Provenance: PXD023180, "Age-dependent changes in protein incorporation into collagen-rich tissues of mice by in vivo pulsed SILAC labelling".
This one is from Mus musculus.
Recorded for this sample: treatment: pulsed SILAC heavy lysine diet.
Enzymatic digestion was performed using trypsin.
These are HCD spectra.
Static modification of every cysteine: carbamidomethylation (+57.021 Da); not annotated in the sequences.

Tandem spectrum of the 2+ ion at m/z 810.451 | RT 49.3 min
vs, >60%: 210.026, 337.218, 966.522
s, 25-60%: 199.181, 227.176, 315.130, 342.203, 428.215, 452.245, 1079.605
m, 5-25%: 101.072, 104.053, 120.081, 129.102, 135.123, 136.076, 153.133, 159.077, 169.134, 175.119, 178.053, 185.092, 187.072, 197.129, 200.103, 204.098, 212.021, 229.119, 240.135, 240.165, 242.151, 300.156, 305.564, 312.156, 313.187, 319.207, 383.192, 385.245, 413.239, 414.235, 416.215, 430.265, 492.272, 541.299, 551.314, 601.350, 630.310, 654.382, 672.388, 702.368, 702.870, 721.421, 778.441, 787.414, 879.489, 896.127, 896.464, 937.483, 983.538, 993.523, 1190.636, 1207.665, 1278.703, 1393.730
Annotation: y1 +K(+6.02) 153.133, y2 +S 240.165, y3 +P 337.218, y4 +D 452.245, y5 +V 551.314, y7 +GI 721.421, y8 +G 778.441, y9 +T 879.489, y10 +S 966.522, y11 +L 1079.605, y12 +Q 1207.665, y13 +A 1278.703, y14 +D 1393.730, b2 +LL 227.176, b3 +D 342.203, b4 +A 413.239, b5 +Q 541.299, b6 +L 654.382, y1-H2O 135.123, y3-H2O 319.207, y12-NH3 1190.636, a2 199.181, a4 385.245, TG internal 159.077, PS internal 185.092, DA internal 187.072, AQ internal 200.103, LD internal 229.119, QL internal 242.151, LDA internal 300.156, VDP internal 312.156, AQL internal 313.187, DAQ internal 315.130, LDAQ internal 428.215, imm Q 101.072
Peptide call: LLDAQLSTGGIVDPSK(+6.02) (very strong, 99%)
Modified residues: a heavy SILAC label on K16
Calculated monoisotopic mass: 1618.8873 Da
Cleavages seen: 13 of 15
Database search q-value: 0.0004
Protein match: Plectin (Plec, Q9QXS1)
Protein positions: 3277-3292